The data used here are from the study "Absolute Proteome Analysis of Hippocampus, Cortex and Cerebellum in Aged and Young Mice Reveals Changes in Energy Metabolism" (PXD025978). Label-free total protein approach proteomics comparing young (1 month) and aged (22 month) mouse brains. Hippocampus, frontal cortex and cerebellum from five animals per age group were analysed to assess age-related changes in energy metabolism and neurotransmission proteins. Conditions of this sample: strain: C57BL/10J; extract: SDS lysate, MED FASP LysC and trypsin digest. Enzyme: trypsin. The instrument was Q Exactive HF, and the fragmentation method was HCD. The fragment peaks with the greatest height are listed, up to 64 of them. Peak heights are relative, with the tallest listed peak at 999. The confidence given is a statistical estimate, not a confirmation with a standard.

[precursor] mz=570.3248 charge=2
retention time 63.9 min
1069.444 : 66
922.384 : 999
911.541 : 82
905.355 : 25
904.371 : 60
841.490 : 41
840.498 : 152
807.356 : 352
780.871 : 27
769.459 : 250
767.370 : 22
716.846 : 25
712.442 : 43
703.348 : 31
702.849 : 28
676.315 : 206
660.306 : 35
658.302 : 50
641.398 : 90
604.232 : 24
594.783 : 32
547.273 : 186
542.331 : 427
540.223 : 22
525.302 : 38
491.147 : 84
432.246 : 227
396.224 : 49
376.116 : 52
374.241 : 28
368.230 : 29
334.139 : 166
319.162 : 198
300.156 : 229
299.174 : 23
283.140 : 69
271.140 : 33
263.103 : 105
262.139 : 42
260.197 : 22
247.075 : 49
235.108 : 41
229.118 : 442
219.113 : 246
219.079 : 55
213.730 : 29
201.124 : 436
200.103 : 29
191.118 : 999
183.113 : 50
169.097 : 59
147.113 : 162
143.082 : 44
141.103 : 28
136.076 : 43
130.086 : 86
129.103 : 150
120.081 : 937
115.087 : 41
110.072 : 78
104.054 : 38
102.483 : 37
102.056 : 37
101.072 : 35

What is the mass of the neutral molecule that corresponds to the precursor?
Using (m/z − 1.00728) × 2, the mass is 1138.635 Da.

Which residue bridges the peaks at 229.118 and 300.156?
It works out to 71.038, which fits alanine (A) (residue mass 71.037).

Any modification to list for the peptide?
No, none.

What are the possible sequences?
DLAAGAVPANLK
Est. probability: 99%
Lower-ranked matches: none close

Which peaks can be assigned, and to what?
* 129.103 = y1-H2O+
* 130.086 = y1-NH3+
* 147.113 = y1+
* 200.103 = int. AAG
* 201.124 = a2+
* 229.118 = b2+
* 260.197 = y2+
* 271.140 = int. AAGA
* 283.140 = int. PAN
* 299.174 = int. ANL
* 300.156 = b3+
* 374.241 = y3+
* 396.224 = int. PANL
* 525.302 = y5-NH3+
* 542.331 = y5+
* 641.398 = y6+
* 712.442 = y7+
* 769.459 = y8+
* 840.498 = y9+
* 911.541 = y10+

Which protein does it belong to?
Microtubule-associated protein 1A (Map1a, Q9QYR6), residues 298 to 309.

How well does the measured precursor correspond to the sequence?
The calculated m/z comes out at 570.3246, for an error of +0.4 ppm.